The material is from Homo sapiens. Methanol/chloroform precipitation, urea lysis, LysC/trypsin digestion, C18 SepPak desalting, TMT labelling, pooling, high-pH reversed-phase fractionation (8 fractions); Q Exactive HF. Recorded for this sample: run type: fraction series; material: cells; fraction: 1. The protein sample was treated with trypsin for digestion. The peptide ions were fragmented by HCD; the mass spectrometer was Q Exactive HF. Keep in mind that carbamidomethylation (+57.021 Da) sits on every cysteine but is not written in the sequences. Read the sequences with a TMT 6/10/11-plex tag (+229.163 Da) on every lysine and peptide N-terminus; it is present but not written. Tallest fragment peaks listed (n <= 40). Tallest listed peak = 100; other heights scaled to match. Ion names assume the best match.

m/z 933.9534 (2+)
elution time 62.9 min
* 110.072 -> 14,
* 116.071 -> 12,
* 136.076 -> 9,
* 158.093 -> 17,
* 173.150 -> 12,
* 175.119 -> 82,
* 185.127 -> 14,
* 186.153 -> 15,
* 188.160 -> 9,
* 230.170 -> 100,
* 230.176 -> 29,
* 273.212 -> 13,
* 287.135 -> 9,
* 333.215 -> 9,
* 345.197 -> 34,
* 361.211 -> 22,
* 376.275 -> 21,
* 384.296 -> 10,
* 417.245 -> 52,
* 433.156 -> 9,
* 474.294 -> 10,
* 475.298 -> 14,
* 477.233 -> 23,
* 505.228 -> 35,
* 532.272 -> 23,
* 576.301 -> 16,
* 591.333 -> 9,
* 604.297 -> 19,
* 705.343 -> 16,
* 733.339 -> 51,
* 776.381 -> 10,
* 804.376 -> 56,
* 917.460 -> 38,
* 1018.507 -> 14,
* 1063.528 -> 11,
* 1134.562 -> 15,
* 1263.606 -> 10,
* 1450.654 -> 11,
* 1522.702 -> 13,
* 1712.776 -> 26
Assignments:
y1: 175.119
y3: 417.245
y4: 532.272
y9: 1063.528
y10: 1134.562
y11: 1263.606
y13: 1522.702
b1: 345.197
b2: 505.228
b3: 604.297
b4: 733.339
b5: 804.376
b6: 917.460
b7: 1018.507
b11: 1450.654
y1-NH3: 158.093
y2-NH3: 287.135
a2: 477.233
a3: 576.301
a4: 705.343
a5: 776.381
internal-AL: 185.127
internal-TSED: 433.156
tag ion: 230.170
ID: DCVEALTTSEDIER
Estimated confidence: confident, 99%
Could also be: none
Modified residues: only the fixed ones | Calculated mass: 1865.8880 Da | Error: +2.3 ppm | Bonds covered: 10 of 13 | Protein: Telomere length regulation protein TEL2 homolog (TELO2, Q9Y4R8) | Protein's organism: Homo sapiens | Neutral mass: 1865.892 Da